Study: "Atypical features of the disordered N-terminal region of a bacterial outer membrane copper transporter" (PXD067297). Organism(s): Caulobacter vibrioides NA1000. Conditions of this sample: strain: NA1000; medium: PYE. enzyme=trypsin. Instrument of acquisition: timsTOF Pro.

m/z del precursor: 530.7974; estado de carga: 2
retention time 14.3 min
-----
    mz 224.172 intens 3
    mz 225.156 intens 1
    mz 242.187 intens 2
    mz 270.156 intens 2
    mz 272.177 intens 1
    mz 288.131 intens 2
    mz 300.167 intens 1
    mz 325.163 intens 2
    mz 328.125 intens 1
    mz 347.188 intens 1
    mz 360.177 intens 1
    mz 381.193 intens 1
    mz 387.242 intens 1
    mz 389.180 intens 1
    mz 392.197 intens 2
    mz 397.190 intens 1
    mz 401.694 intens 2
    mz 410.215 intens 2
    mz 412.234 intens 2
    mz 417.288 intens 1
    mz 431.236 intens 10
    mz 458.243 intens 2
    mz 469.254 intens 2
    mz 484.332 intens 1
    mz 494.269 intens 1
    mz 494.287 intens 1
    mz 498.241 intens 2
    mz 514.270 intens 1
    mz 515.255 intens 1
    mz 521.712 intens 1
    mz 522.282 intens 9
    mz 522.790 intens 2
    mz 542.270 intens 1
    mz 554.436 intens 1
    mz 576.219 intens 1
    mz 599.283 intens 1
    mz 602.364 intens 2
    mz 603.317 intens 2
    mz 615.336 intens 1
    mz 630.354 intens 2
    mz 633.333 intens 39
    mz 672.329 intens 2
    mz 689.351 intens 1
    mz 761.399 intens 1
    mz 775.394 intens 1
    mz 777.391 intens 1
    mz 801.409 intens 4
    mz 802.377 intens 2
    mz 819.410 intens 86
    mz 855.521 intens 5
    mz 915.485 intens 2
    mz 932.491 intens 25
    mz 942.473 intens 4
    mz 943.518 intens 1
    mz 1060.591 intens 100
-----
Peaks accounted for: 224.172: b2-H2O; 225.156: b2-NH3; 242.187: b2; 288.131: int(WT); 389.180: int(WTT); 401.694: y7-NH3^2+; 410.215: y7^2+; 431.236: y4; 458.243: y8-NH3^2+; 514.270: y5-H2O; 515.255: y5-NH3; 522.282: prec-NH3^2+; 602.364: a5; 630.354: b5; 633.333: y6; 801.409: y7-H2O; 802.377: y7-NH3; 819.410: y7; 915.485: y8-NH3; 932.491: y8; 1060.591: prec
Likeliest peptide: KIWTTGAQR (prob. 0.99)
Modified residues: none
Formula: C47H77N15O13
Monoisotopic mass: 1059.5825 Da
Explained intensity: 85%
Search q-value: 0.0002
Source protein: Acyl-CoA dehydrogenase (CCNA_02413, A0A0H3CC12)
Residues: 156-164
Protein's organism: Caulobacter vibrioides
Neutral mass: 1059.580 Da
Residues whose order the peaks leave open: G6-R9